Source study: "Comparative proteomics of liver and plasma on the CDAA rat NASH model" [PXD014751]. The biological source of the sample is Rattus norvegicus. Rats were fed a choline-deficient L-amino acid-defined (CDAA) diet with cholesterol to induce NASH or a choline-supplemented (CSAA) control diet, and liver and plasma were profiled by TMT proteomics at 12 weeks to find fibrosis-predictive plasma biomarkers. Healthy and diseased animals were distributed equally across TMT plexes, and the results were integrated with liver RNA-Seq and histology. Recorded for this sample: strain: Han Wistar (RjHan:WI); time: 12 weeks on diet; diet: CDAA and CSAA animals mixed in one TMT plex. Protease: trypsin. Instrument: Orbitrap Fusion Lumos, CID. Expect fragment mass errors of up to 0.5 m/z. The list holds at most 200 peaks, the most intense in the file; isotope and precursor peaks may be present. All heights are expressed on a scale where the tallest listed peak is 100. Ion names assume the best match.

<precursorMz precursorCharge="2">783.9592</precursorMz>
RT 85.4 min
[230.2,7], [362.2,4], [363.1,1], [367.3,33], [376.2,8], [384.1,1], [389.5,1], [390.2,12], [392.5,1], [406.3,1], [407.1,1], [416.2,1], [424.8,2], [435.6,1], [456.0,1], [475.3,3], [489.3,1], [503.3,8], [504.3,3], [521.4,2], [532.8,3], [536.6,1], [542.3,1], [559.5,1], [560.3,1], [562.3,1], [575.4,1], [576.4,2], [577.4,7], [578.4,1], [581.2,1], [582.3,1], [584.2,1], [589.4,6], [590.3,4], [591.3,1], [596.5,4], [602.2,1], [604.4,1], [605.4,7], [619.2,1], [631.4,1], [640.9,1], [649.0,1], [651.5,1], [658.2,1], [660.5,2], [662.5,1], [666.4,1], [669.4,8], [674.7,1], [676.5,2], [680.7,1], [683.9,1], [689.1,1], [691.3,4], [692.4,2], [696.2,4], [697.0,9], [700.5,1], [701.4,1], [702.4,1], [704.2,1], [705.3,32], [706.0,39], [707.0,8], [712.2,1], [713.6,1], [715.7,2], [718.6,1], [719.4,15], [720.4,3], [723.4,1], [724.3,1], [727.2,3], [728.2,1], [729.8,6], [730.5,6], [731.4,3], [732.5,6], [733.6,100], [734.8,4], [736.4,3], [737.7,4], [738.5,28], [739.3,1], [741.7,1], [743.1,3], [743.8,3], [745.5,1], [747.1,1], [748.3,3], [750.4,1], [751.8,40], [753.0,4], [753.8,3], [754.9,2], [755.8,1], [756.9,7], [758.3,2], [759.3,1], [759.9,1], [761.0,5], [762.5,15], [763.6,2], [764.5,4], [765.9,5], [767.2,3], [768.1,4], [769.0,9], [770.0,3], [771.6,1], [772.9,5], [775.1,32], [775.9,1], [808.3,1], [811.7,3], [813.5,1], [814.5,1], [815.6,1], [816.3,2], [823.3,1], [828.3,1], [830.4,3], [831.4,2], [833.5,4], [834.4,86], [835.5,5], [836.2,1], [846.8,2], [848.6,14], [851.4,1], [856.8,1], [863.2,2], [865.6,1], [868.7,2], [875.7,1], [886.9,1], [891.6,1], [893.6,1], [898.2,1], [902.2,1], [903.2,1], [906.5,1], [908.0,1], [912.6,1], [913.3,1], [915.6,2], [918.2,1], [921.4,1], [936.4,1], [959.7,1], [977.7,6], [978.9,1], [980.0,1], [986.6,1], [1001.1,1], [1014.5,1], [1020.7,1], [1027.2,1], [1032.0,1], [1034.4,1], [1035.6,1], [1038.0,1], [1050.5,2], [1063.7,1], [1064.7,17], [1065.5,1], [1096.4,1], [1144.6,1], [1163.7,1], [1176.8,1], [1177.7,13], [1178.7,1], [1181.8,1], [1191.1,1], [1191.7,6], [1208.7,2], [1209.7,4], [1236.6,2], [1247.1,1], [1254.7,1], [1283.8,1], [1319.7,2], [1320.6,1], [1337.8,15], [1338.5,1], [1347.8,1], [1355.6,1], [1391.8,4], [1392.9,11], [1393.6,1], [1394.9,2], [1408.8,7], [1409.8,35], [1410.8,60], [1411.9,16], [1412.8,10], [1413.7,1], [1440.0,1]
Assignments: a1+ 362.2; y1+ 376.2; b1+ 390.2; a2+ 475.3; b2+ 503.3; b2+ M+1 504.3; y6++ 589.4; b3+ 590.3; b3+ M+1 591.3; b4+ 719.4; b4+ M+1 720.4; y2+ 733.6; parent-H2O++ 775.1; b5+ 834.4; b5+ M+1 835.5; y3+ 848.6; y4+ 977.7; y4+ M+1 978.9; y5+ 1064.7; y5+ M+1 1065.5; y6+ 1177.7; y6+ M+1 1178.7; b6+ 1191.7
Interpretation: [TMT6plex]-C[Carbamidomethyl]LSEDK[TMT6plex]K[TMT6plex]
Reliability: secure, 99%
PTMs: a TMT 6/10/11-plex tag on the N-terminus, carbamidomethylation on C1, a TMT 6/10/11-plex tag on K6 and a TMT 6/10/11-plex tag on K7
Formula: C59[13C]12H122N13[15N]3O20S
Monoisotopic mass: 1565.9056 Da
Share of listed intensity explained: 35%